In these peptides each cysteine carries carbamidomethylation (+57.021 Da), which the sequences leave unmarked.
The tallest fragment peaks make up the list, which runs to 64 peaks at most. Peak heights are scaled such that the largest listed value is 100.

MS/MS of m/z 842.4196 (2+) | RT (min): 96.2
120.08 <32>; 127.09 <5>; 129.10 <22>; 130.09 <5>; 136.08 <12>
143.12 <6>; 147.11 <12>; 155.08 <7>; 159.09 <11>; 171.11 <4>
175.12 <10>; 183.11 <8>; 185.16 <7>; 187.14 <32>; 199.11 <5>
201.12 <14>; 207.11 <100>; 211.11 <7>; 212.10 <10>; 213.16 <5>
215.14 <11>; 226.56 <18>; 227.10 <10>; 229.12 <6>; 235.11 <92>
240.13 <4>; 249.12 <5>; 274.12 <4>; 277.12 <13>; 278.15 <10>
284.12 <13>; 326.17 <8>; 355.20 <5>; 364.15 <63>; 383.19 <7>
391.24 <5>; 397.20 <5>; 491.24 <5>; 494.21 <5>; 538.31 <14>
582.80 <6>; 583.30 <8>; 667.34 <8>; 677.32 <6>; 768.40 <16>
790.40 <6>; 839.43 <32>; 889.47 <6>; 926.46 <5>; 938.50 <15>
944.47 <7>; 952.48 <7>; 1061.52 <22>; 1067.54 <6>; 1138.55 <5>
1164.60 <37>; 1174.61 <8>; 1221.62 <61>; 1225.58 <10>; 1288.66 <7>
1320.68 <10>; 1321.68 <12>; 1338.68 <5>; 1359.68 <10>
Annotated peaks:
* 147.11 = y1+ +K
* 278.15 = y2+ +M
* 391.24 = y3+ +L
* 538.31 = y4+ +F
* 667.34 = y5+ +E
* 768.40 = y6+ +T
* 839.43 = y7+ +A
* 938.50 = y8+ +V
* 1067.54 = y9+ +E
* 1164.60 = y10+ +P
* 582.80 = y10++
* 1221.62 = y11+ +G
* 1320.68 = y12+ +V
* 235.11 = b2+ +SF
* 364.15 = b3+ +E
* 129.10 = y1-H2O+
* 130.09 = y1-NH3+
* 790.40 = y14-NH3++
* 207.11 = a2+
* 127.09 = GP-CO internal
* 143.12 = VA-CO internal
* 155.08 = GP internal
* 171.11 = VA internal
* 199.11 = PE-CO internal
* 201.12 = EV-CO internal
* 211.11 = EV-H2O internal
* 227.10 = PE internal
* 229.12 = EV internal
* 249.12 = FE-CO internal
* 277.12 = FE internal
* 284.12 = GPE internal
* 326.17 = PEV internal
* 383.19 = EVGP internal
* 120.08 = imm F
* 583.30 = y10++ isotope
* 1321.68 = y12+ isotope
Peptide candidates:
1. SFEVGPEVATEFLMK, probability 99%
Mods: none
Molecular formula: C77H118N16O24S
Mass error: +1.2 ppm
Bonds covered: 13 of 14
From protein: Purine nucleoside phosphorylase (Ferpe_0535, H9UAY0)
Location: 188-202
Protein's organism: Fervidobacterium pennivorans
Measured neutral mass: 1682.825 Da

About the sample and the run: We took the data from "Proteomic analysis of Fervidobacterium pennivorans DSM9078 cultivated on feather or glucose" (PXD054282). Organism(s): Fervidobacterium pennivorans DSM 9078. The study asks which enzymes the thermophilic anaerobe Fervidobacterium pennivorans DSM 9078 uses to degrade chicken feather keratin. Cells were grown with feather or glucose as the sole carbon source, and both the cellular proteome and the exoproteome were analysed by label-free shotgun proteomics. Sample conditions: strain: DSM 9078; genome: CP003260. Digestion enzyme: trypsin. MS/MS acquired on Orbitrap Exploris 480.